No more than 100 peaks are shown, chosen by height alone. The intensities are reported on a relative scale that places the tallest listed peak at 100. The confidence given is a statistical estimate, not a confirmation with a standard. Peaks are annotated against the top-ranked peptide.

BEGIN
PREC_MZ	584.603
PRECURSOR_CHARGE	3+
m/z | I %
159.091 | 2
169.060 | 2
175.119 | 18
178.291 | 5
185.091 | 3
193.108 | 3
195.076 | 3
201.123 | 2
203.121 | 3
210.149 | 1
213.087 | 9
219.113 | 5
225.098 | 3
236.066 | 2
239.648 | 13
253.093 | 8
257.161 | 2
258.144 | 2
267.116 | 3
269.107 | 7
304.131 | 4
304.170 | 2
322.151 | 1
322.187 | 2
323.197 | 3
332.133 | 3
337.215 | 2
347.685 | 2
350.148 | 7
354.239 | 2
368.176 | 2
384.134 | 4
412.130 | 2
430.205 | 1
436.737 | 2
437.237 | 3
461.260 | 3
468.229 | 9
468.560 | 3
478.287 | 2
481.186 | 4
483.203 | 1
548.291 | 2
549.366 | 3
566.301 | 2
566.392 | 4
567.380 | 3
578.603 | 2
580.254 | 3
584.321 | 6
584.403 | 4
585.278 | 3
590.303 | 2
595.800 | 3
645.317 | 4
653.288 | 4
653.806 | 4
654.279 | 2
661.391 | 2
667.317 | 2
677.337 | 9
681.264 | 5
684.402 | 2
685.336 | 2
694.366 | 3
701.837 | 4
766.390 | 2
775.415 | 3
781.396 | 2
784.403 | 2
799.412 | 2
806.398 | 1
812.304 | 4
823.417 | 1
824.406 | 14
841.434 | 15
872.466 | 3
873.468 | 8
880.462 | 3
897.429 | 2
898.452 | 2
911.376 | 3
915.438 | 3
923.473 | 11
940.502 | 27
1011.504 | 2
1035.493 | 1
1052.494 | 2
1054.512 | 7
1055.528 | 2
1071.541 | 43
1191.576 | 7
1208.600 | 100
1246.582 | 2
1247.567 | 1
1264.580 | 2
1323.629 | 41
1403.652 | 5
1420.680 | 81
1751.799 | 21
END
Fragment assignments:
175.119,y1 +R
478.287,y3 +FR
239.648,y3(2+)
304.170,y4(2+) +E
694.366,y5 +S
347.685,y5(2+)
841.434,y6 +F
940.502,y7 +V
1071.541,y8 +M
1208.600,y9 +H
1323.629,y10 +D
1420.680,y11 +P
169.060,b2 +(-17.03)-QG
681.264,b6
812.304,b7 +M
911.376,b8 +V
461.260,y3-NH3
590.303,y4-NH3
677.337,y5-NH3
823.417,y6-H2O
824.406,y6-NH3
923.473,y7-NH3
1054.512,y8-NH3
1191.576,y9-NH3
595.800,y9-H2O(2+)
653.806,y10-NH3(2+)
1403.652,y11-NH3
701.837,y11-H2O(2+)
332.133,b6-H2O(2+)
304.131,a3
578.603,prec-H2O(3+)
1751.799,prec
185.091,int. PD-CO
213.087,int. PD
225.098,int. DH-CO
253.093,int. DH
269.107,int. HM
350.148,int. PDH
368.176,int. HMV
384.134,int. DHM
481.186,int. PDHM
483.203,int. DHMV
580.254,int. PDHMV
Top hit: (-17.03)-QGYPDHMVFSEFRR
Reliability: firm, 99%
Modifications: cyclisation to pyroglutamate on the N-terminus; Molecular formula: C79H110N22O22S; Calculated mass: 1750.7886 Da; Explained intensity: 77%; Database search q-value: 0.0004; Stretches of unproven order: Q1-G2, F12-R13

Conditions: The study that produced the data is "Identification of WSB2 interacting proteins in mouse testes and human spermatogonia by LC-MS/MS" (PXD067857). The study's record names Homo sapiens and Mus musculus. Conditions of this sample: material: testis lysate; treatment: control IgG pull-down. The digest was prepared with trypsin. MS used: Orbitrap Fusion Lumos. Charge deconvolution was applied to those fragments whose charge was readable.